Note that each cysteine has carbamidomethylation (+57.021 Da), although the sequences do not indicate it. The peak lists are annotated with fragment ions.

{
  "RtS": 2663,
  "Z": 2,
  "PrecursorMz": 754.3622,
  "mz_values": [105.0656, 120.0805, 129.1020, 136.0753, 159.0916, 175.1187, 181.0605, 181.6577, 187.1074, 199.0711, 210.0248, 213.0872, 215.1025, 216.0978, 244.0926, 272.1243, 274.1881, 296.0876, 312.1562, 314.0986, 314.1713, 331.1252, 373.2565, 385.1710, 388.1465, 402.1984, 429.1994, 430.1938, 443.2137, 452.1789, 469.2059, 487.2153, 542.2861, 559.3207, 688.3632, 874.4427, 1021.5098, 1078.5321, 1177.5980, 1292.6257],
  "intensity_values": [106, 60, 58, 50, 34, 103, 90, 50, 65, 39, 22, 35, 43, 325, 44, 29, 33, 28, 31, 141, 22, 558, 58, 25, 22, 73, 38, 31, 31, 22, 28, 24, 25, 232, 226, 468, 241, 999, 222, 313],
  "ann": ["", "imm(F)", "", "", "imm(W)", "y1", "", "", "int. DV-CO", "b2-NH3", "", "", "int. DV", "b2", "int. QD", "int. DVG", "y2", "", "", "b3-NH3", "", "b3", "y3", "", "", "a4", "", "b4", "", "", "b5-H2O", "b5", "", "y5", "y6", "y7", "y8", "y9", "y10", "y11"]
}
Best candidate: SQDVGFWEGEVVR
Estimated probability: 99%
Close rivals: none
PTMs: none | Theoretical neutral mass: 1506.7103 Da | Precursor error: -0.3 ppm | Explained intensity: 87% | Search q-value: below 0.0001 | Measured neutral mass: 1506.710 Da | Order taken from the database: S1-Q2, G9-E10

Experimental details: This one is from Mus musculus. Sample details: material: keratinocytes; genotype: Cre-inducible TurboID-MAP3K1 transgenic. The digesting enzyme was trypsin. The mass spectrometer used was Orbitrap Eclipse, with HCD as the fragmentation method.